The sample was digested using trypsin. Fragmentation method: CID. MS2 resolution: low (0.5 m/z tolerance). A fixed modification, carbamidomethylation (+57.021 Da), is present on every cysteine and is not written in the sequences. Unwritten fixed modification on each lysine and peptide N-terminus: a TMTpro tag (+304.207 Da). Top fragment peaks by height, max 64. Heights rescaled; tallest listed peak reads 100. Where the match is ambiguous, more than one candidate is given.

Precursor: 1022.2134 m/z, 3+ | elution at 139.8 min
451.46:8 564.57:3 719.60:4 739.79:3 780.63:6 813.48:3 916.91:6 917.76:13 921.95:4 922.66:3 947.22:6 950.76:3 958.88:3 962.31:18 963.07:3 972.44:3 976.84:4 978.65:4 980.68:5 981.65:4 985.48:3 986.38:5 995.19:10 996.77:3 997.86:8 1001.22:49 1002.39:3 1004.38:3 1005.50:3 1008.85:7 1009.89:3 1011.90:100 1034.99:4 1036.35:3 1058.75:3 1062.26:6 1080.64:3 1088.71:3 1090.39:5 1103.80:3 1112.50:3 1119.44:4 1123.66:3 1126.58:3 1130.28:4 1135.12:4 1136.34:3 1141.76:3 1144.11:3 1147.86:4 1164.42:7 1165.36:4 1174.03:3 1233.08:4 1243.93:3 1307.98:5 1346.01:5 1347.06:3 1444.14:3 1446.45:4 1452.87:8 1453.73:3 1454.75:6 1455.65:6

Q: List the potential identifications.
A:
#1 WLDEQQQIM(+15.99)ESLNVLHSELK, probability 99%

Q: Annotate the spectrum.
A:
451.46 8 y1
564.57 3 y2
719.60 4 b3
739.79 3 ?
780.63 6 y4
813.48 3 ?
916.91 6 ?
917.76 13 y5
921.95 4 ?
922.66 3 ?
947.22 6 ?
950.76 3 ?
958.88 3 ?
962.31 18 ?
963.07 3 ?
972.44 3 ?
976.84 4 ?
978.65 4 ?
980.68 5 ?
981.65 4 ?
985.48 3 ?
986.38 5 ?
995.19 10 ?
996.77 3 ?
997.86 8 ?
1001.22 49 ?
1002.39 3 ?
1004.38 3 ?
1005.50 3 ?
1008.85 7 ?
1009.89 3 ?
1011.90 100 ?
1034.99 4 ?
1036.35 3 ?
1058.75 3 ?
1062.26 6 ?
1080.64 3 ?
1088.71 3 ?
1090.39 5 ?
1103.80 3 ?
1112.50 3 ?
1119.44 4 ?
1123.66 3 ?
1126.58 3 ?
1130.28 4 ?
1135.12 4 ?
1136.34 3 ?
1141.76 3 ?
1144.11 3 ?
1147.86 4 ?
1164.42 7 ?
1165.36 4 ?
1174.03 3 ?
1233.08 4 ?
1243.93 3 y8
1307.98 5 b19 2+
1346.01 5 b8
1347.06 3 b8 M+1
1444.14 3 y10
1446.45 4 ?
1452.87 8 ?
1453.73 3 ?
1454.75 6 ?
1455.65 6 ?

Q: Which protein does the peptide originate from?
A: Centromere protein K (CENPK, Q9BS16), residues 128 to 147.

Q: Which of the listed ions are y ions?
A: y1, y2, y4, y5, y8 and y10.